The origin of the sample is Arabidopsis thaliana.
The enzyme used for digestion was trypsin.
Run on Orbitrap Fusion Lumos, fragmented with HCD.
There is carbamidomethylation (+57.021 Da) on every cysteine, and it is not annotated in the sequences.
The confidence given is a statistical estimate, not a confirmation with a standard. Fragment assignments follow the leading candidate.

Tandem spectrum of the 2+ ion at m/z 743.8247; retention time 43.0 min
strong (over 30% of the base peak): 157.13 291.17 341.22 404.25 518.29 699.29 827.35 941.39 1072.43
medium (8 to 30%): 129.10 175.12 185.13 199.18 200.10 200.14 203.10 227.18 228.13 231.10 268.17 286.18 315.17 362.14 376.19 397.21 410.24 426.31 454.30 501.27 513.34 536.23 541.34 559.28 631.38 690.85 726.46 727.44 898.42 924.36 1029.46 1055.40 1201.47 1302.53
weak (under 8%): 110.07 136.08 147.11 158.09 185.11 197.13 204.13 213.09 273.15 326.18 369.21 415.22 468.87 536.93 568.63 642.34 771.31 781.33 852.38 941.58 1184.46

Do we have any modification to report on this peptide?
Modifications to report: none.

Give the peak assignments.
- immonium Y, 136.08
- a2, 157.13
- y1-NH3, 158.09
- y1, 175.12
- b2, 185.13
- int(TE-CO), 203.10
- int(TE-H2O), 213.09
- int(TE), 231.10
- b3-H2O, 268.17
- b3, 286.18
- int(TEM), 362.14
- y3, 376.19
- b4-H2O, 397.21
- b4, 415.22
- y4, 536.23
- y5, 699.29
- y7, 827.35
- y8-NH3, 924.36
- y8, 941.39
- y9-NH3, 1055.40
- y9, 1072.43
- y10-NH3, 1184.46
- y10, 1201.47
- y11, 1302.53

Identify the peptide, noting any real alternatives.
ALTEMNGAYCSNR, probability 99%

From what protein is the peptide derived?
Polyadenylate-binding protein RBP47B (RBP47B, Q0WW84), residues 260 to 272; number of other genes with the same peptide: 1.

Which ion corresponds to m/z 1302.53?
m/z 1302.53 is identified as y11, representing the last 11 residues (TEMNGAYCSNR), charge 1+.

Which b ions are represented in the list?
b2, b3 and b4.

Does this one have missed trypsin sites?
No site was missed.